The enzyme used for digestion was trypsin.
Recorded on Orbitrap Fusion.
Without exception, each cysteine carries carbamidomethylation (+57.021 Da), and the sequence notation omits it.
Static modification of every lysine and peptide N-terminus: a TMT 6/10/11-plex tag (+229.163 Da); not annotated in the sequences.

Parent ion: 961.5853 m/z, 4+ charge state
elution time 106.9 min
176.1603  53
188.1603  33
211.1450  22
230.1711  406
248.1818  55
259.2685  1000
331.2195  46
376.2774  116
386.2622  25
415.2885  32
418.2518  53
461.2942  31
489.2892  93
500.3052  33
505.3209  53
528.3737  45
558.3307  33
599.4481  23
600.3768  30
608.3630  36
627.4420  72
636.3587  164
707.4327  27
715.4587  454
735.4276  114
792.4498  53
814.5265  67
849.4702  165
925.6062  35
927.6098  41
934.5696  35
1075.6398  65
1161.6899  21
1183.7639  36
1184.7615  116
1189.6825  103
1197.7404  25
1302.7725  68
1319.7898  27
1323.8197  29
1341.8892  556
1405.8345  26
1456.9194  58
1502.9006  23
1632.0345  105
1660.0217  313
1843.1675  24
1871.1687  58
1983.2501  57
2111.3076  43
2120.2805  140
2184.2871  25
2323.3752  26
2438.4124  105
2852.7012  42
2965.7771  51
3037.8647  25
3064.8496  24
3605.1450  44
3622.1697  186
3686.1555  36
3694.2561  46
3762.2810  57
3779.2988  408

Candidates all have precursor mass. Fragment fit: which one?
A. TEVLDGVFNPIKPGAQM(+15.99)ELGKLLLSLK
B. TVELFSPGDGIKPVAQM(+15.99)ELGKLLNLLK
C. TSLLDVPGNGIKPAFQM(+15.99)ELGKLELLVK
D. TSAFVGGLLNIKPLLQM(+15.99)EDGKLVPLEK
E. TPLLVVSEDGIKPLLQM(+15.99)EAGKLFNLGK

Pick D, TSAFVGGLLNIKPLLQM(+15.99)EDGKLVPLEK.

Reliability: 90%
Peak identities:
- 1341.8892: y8
- 715.4587: y4
- 230.1711: intact tag
- 1660.0217: b12
- 849.4702: b7
- 636.3587: b4
- 2120.2805: y15-CH4SO
- 376.2774: y1
- 735.4276: b5
- 2438.4124: b19-CH4SO
- 1632.0345: a12
- 1189.6825: b10
- 489.2892: b3
- 627.4420: int GKLV
- 1302.7725: b11
- 814.5265: y5
- 1075.6398: b9
- 1456.9194: y9
- 1983.2501: b15
- 505.3209: y2
- 792.4498: b6
- 418.2518: b2
- 2965.7771: b22-CH4SO
- 331.2195: b1
- 528.3737: int GKL
- 2111.3076: b16
- 2852.7012: b21-CH4SO
- 927.6098: y6
- 608.3630: a4
- 415.2885: int GK
- 461.2942: a3
- 707.4327: a5
- 2323.3752: b18-CH4SO
- 2184.2871: y15
- 3064.8496: b23-CH4SO
- 211.1450: int PL
- 1161.6899: a10